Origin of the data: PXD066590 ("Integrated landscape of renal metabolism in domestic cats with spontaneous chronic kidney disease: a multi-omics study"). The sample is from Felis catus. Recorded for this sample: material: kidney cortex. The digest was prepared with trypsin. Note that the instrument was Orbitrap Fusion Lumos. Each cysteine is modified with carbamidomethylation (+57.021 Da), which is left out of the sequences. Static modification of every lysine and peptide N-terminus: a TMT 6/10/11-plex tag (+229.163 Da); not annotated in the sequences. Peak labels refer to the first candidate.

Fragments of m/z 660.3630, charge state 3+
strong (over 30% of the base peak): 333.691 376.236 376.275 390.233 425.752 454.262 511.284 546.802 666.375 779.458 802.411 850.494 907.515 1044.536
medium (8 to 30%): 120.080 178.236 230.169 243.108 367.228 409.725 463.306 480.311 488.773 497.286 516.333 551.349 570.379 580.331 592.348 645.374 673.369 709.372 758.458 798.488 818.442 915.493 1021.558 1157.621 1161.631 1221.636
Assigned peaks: 376.275 [y1]; 463.306 [y2]; 592.348 [y3]; 818.442 [y5]; 409.725 [y5 2+]; 570.379 [b3]; 798.488 [b5]; 1161.631 [b8]; 120.080 [imm. F]; 230.169 [whole tag]
Peptide: LINIDFTDPEESK (95%)
Precursor error: +0.4 ppm; Neutral mass: 1978.067 Da; Residues whose order the peaks leave open: L1-N3, I4-D5, F6-D8, P9-E10